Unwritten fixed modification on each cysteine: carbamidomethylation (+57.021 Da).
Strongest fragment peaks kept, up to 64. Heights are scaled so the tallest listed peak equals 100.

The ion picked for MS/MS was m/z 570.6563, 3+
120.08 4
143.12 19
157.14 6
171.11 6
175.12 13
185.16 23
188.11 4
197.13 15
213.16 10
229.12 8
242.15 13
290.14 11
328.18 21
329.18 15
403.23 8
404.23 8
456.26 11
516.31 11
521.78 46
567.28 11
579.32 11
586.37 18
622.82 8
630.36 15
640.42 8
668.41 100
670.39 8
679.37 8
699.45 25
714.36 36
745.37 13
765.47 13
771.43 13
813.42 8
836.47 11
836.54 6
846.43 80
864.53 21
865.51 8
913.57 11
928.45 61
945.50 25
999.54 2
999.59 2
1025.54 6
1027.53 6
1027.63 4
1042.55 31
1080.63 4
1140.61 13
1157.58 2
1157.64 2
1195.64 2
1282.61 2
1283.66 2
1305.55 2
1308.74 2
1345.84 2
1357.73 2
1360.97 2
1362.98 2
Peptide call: ARVELVPVTDNLIDR (prob. 99%)
PTMs: none | Calculated monoisotopic mass: 1708.9472 Da | Error: -0.1 ppm | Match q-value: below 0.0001 | Measured neutral mass: 1708.947 Da | Order not fixed by the main ion series: A1-E4, L5-V6
Fragment assignments: [(175.12, "y1+"), (197.13, "internal VP"), (229.12, "internal VE"), (290.14, "y2+"), (403.23, "y3+"), (456.26, "b4+"), (516.31, "y4+"), (521.78, "y9++"), (630.36, "y5+"), (640.42, "a6+"), (668.41, "b6+"), (745.37, "y6+"), (765.47, "b7+"), (846.43, "y7+"), (864.53, "b8+"), (945.50, "y8+"), (1042.55, "y9+")]
Likely interfering peptide: INTLIAAGVIR, charge 2, m/z 570.86; its peaks: b3+ 329.18, y6+ 586.37, y7+ 699.45, y9+ 913.57

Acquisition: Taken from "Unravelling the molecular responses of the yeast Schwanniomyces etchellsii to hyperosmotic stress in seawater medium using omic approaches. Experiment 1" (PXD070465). Conditions of this sample: organism: Schwanniomyces etchellsii; strain: CECT 11406; material: yeast cells. Cleavage enzyme: trypsin. Measured on TripleTOF 6600+.